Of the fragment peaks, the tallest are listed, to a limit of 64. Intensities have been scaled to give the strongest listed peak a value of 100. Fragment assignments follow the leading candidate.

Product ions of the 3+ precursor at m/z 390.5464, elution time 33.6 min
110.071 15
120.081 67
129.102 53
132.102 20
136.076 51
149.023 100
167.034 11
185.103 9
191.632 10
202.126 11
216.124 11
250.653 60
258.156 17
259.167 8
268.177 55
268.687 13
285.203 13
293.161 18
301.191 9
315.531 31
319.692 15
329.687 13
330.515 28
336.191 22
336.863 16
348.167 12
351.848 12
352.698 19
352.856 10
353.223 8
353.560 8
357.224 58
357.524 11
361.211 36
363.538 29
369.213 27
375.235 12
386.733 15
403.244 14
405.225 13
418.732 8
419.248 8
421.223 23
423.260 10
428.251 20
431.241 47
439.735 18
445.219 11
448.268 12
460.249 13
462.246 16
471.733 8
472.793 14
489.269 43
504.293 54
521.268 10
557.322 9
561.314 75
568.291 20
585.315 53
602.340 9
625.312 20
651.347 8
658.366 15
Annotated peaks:
mz,ion
421.223,y3 +M[Oxidation]RV
568.291,y4 +F
625.312,y5 +G
521.268,y8^2 +RYP
285.203,b2 +KR
448.268,b3 +Y
602.340,b5 +PG
357.224,y3-64
504.293,y4-64
561.314,y5-64
658.366,y6-64
489.269,y8-64^2
268.177,b2-17
431.241,b3-17
216.124,b3-17^2
585.315,b5-17
293.161,b5-17^2
369.213,prec-64^3
120.081,F immonium
136.076,Y immonium
Leading candidate: KRYPGFM[Oxidation]RV
Estimated probability: 0.99
PTMs: oxidation on M7; Molecular formula: C53H84N16O12S; Mass error: -0.1 ppm; Explained intensity: 46%; Cleavages seen: 6 of 8; From protein: Serrate RNA effector molecule homolog (SRRT, Q9BXP5); Protein positions: 442-450; Protein's organism: Homo sapiens; Measured neutral mass: 1168.617 Da; Order taken from the database: M7-V9

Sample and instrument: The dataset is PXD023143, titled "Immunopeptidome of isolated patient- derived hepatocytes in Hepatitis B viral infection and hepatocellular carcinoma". The sample derives from Homo sapiens. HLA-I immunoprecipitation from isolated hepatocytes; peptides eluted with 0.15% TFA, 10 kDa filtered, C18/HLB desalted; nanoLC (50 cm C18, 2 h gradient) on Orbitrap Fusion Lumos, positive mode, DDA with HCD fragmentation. The workflow contained no protease digestion step. Acquisition details: instrument Orbitrap Fusion Lumos, fragmentation HCD.